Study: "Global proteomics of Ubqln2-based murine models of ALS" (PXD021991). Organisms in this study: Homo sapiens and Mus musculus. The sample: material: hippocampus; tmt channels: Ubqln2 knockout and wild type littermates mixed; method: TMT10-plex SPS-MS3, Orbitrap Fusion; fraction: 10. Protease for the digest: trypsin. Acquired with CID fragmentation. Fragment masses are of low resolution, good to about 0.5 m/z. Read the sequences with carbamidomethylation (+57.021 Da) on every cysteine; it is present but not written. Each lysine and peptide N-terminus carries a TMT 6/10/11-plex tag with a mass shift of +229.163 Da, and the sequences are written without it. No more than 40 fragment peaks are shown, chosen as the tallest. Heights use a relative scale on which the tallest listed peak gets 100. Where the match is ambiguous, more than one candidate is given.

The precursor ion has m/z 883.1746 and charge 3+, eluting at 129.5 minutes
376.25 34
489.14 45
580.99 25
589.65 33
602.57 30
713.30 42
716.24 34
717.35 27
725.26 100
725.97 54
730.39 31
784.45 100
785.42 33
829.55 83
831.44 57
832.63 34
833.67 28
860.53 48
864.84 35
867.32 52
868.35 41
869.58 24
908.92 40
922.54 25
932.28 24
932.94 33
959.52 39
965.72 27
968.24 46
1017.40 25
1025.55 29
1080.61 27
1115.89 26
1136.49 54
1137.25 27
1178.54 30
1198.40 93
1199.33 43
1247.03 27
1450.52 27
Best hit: TSPVVAPTSEPSSPLHTQLLK, 99%
Molecular formula: C113[13C]8H201N27[15N]2O36 | Monoisotopic mass: 2646.4998 Da | Precursor mass error: +0.8 ppm | Explained intensity: 59% | Residues whose order the peaks leave open: T1-S2, P3-V4, P7-E10, P11-S13, P14-H16
Peaks accounted for:
m/z 376.25: y1
m/z 489.14: y2
m/z 602.57: y3
m/z 730.39: y4
m/z 831.44: y5
m/z 1178.54: y8
m/z 725.26: y11²⁺
m/z 932.94: y15²⁺
m/z 1017.40: y17²⁺
m/z 1115.89: y19²⁺
m/z 713.30: b5
m/z 784.45: b6
m/z 1198.40: b10
m/z 908.92: b16²⁺
m/z 959.52: b17²⁺
m/z 1136.49: b20²⁺
m/z 589.65: y14³⁺ or y8²⁺
m/z 968.24: y16²⁺ or y6
m/z 785.42: b6 iso1
m/z 832.63: y5 iso1
m/z 1199.33: b10 iso1